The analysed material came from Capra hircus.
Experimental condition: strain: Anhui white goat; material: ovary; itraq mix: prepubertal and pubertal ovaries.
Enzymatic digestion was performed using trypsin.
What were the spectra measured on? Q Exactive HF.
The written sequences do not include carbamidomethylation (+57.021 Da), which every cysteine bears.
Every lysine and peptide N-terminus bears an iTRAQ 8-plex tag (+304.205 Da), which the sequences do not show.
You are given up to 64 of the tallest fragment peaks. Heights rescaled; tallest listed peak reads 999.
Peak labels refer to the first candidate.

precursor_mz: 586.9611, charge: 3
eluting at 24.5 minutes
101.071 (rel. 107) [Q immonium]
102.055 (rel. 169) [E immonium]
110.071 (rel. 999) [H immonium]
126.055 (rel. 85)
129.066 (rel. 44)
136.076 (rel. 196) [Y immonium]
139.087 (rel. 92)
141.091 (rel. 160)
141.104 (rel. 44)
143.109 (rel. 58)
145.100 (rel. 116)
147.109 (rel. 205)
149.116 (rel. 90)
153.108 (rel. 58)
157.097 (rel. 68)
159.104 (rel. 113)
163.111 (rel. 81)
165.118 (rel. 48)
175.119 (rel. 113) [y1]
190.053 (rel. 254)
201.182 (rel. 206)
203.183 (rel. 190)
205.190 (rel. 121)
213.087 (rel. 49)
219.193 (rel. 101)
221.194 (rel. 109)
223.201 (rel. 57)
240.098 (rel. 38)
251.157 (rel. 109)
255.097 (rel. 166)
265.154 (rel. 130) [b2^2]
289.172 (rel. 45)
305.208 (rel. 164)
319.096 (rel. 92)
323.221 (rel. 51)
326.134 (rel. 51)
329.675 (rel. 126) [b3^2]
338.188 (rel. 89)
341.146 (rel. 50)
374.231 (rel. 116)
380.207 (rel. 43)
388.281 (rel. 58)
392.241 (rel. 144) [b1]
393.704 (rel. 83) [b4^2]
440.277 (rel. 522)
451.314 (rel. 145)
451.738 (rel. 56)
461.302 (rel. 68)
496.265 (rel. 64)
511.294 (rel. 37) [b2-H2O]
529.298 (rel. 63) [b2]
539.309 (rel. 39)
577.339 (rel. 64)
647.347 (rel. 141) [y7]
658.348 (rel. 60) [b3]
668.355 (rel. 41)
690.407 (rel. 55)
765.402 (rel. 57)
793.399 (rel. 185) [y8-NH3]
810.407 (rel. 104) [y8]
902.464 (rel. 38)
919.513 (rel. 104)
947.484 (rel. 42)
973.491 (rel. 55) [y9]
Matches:
* SHEQYYGSSGALR	99%
Backbone bonds with an ion: 7 of 12 | Measured neutral mass: 1757.861 Da | Cleavage: one end was not made by the enzyme